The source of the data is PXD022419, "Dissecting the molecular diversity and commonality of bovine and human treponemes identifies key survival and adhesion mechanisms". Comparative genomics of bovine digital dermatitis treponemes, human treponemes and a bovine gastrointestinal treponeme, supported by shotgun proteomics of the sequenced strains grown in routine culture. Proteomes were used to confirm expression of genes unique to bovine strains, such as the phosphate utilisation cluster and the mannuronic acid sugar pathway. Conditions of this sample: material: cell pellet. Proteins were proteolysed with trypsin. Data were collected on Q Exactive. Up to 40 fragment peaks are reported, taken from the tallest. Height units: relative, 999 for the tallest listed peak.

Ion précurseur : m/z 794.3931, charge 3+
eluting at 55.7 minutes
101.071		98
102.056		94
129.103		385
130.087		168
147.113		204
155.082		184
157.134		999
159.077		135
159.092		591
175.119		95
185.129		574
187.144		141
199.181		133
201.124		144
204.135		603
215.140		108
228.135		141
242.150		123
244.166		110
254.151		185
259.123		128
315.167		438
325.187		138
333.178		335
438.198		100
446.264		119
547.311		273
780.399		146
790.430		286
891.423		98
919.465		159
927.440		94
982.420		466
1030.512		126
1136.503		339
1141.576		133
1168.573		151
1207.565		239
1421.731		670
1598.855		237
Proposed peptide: ALGTWAGSTDPGVVQEGSVTIEGK and a sodium ion in place of a proton (+21.982 Da), position not fixed by the fragments (prob. 90%)
Peak labels: 101.071 -> Imm-Q | 102.056 -> Imm-E | 129.103 -> y1-H2O | 130.087 -> y1-NH3 | 147.113 -> y1 | 155.082 -> internal-PG | 157.134 -> a2 | 159.077 -> internal-GT | 159.092 -> Imm-W | 185.129 -> b2 | 187.144 -> internal-TI-CO | 201.124 -> internal-VT | 204.135 -> y2 | 215.140 -> internal-TI | 228.135 -> internal-VQ | 242.150 -> b3 | 254.151 -> internal-PGV | 315.167 -> y3-H2O | 325.187 -> b4-H2O | 333.178 -> y3 | 446.264 -> y4 | 547.311 -> y5 | 790.430 -> y8 | 891.423 -> y18^2 | 919.465 -> y9 | 982.420 -> b10 | 1030.512 -> y10-NH3 | 1136.503 -> b12